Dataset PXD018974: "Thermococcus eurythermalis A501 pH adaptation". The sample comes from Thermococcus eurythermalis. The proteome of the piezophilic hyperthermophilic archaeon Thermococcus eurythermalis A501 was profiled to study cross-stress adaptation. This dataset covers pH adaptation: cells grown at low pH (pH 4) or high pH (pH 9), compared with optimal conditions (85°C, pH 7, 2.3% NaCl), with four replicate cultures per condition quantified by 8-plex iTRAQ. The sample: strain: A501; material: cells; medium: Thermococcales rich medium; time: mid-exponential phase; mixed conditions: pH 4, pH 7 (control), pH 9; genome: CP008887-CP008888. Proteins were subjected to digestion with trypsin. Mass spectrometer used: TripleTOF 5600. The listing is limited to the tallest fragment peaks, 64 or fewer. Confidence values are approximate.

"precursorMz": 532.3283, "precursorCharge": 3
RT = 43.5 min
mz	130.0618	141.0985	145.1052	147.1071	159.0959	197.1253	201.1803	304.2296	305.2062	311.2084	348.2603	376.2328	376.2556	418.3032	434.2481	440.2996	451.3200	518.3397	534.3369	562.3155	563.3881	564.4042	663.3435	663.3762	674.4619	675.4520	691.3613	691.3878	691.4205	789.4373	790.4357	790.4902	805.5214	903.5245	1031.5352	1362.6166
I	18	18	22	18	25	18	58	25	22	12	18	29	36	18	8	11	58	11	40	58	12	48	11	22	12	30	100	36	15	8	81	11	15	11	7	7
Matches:
  [iTRAQ8plex]-AWEVIQLK[iTRAQ8plex], probability 99%
Elemental formula: C61[13C]14H123N17[15N]2O18 | Theoretical neutral mass: 1593.9704 Da | Intensity explained: 57% | Bonds covered: 7 of 7 | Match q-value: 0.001 | Protein's organism: Thermococcus eurythermalis | Residues the ladder does not order: none
Labelled peaks:
| m/z | ion |
|---|---|
| 451.3200 | y1 |
| 564.4042 | y2 |
| 805.5214 | y4 |
| 376.2556 | b1 |
| 562.3155 | b2 |
| 691.3613 | b3 |
| 790.4357 | b4 |
| 903.5245 | b5 |
| 675.4520 | y3-17 |
| 348.2603 | a1 |
| 534.3369 | a2 |
| 663.3762 | a3 |
| 305.2062 | cleaved tag |